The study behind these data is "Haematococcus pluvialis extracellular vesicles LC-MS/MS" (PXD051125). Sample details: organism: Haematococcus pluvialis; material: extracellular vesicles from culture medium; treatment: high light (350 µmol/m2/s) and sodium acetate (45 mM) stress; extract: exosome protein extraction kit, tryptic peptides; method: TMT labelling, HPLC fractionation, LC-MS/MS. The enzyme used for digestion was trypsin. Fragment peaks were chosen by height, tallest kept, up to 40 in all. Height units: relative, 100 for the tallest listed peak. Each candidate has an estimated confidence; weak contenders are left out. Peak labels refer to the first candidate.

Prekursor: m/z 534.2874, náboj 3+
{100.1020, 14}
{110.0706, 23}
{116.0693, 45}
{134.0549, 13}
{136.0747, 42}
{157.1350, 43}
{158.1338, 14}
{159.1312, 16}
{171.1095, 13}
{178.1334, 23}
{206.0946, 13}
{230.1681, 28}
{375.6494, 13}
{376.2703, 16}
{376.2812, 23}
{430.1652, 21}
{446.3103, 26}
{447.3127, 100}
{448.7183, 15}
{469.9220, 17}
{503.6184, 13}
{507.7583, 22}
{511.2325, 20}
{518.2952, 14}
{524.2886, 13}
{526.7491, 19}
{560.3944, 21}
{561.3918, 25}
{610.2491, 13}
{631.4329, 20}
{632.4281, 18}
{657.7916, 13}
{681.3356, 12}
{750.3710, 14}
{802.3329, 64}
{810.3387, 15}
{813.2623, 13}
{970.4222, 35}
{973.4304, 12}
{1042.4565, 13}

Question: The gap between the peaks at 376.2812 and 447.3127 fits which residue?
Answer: A residue mass of 71.0371, that of alanine (A), matches the observed gap of 71.0315.

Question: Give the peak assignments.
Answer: y(1) at 376.2812, y(2) at 447.3127, y(3) at 560.3944, y(4) at 631.4329, b(3) at 430.1652, b(7) at 802.3329, b(9) at 970.4222, imm H at 110.0706, imm Y at 136.0747, tag ion at 230.1681

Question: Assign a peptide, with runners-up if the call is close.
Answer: YEHLGSDPAALAK(tmt)
Posterior probability: 99%
Other candidates: none

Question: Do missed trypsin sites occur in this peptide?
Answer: None present.

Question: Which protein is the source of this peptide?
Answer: NADH:ubiquinone oxidoreductase 76 kDa subunit (HaLaN_14236, A0A699ZFA9, Haematococcus lacustris), residues 364 to 376 (shared; other genes: 1).